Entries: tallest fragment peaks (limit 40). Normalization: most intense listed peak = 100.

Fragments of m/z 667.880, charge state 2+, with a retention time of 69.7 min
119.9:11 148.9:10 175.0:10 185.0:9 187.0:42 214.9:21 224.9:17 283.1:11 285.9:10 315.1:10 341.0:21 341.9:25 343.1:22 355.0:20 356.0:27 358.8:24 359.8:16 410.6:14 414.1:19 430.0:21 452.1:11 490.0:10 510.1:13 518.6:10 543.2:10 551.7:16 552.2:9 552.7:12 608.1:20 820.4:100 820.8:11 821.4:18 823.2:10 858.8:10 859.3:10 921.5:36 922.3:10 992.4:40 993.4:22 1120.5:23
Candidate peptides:
1. TLQATPLNAIHR, fairly high
Mods: none
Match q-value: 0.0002
Protein's organism: Cupriavidus necator
Observed mass: 1333.745 Da
Order not fixed by the main ion series: T1-L2, P6-H11
Peak annotations:
820.4	y7
187.0	a2
992.4	y9
921.5	y8
1120.5	y10
343.1	b3
993.4	y9 iso1
214.9	b2
414.1	b4
410.6	y7^2+
175.0	y1
315.1	a3

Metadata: The specimen is from Cupriavidus necator H16. Conditions of this sample: strain: H16 (ATCC 17699); material: cell pellet; medium: defined minimal medium DSM 55 modified. The enzyme used for digestion was trypsin. Spectra were acquired on Orbitrap Fusion Lumos. Fragment m/z values are accurate only to about 0.5.